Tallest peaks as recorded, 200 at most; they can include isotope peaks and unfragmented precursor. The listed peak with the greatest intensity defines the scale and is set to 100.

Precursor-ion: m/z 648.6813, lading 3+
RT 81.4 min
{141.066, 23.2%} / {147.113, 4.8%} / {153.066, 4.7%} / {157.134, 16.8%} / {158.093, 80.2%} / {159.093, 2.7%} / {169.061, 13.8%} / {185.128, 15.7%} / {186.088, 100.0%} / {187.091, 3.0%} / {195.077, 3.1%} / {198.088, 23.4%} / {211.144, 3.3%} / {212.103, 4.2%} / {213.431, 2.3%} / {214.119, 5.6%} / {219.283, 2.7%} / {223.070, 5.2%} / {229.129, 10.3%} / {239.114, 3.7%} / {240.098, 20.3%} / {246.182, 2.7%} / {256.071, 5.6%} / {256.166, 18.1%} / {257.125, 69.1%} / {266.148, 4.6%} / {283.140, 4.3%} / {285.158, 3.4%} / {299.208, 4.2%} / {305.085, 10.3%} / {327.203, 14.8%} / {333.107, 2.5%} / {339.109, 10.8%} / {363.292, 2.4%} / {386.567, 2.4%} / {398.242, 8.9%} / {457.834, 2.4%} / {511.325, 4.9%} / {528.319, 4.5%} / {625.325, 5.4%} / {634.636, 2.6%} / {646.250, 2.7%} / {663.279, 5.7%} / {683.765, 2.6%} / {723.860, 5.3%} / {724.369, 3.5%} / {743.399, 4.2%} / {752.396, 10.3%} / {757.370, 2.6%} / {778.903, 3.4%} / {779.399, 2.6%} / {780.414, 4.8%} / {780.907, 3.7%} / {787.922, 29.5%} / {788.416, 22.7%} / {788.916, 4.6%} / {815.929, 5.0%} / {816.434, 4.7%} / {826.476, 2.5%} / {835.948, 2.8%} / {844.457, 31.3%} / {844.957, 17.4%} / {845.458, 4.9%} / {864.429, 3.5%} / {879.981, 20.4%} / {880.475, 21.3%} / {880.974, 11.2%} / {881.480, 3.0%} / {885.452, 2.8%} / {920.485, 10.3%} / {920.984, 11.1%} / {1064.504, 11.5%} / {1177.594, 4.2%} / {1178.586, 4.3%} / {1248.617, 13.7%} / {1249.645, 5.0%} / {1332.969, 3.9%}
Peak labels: 147.11 y1 +K, 246.18 y2 +V, 528.32 y5 +PNA, 826.48 y8 +AIN, 1064.50 y10 +AE[+37.9469], 1177.59 y11 +I, 1248.62 y12 +A, 752.40 y15 2+ +AAL, 787.92 y16 2+ +A, 844.46 y17 2+ +I, 879.98 y18 2+ +A, 186.09 b2 +NA, 257.13 b3 +A, 299.21 y3-H2O, 625.33 y6-NH3, 743.40 y15-H2O 2+, 778.90 y16-H2O 2+, 835.95 y17-NH3 2+, 169.06 b2-NH3, 239.11 b3-H2O, 240.10 b3-NH3, 158.09 a2, 229.13 a3, 157.13 int AI-CO, 185.13 int AI, 212.10 int NP, 214.12 int AAA, 256.17 int AAI, 283.14 int PNA, 285.16 int NAV, 327.20 int AAIA, 187.09 b2 13C, 779.40 y16-H2O 2+ 13C, 844.96 y17 2+ 13C, 845.46 y17 2+ 13C2, 880.48 y18 2+ 13C, 880.97 y18 2+ 13C2, 881.48 y18 2+ 13C3
Best candidate: NAAIAAALAIAEAINPNAVK plus a calcium ion in place of two protons (+37.947 Da), site not determined (90%)
Precursor neutral mass: 1943.022 Da

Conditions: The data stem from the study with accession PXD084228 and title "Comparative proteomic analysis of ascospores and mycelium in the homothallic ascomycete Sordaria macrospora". Sampled organism(s): Sordaria macrospora. Conditions of this sample: genotype: wild type; medium: SWG medium. Protein digestion was performed with trypsin. MS2 spectra: HCD, acquired on Q Exactive HF.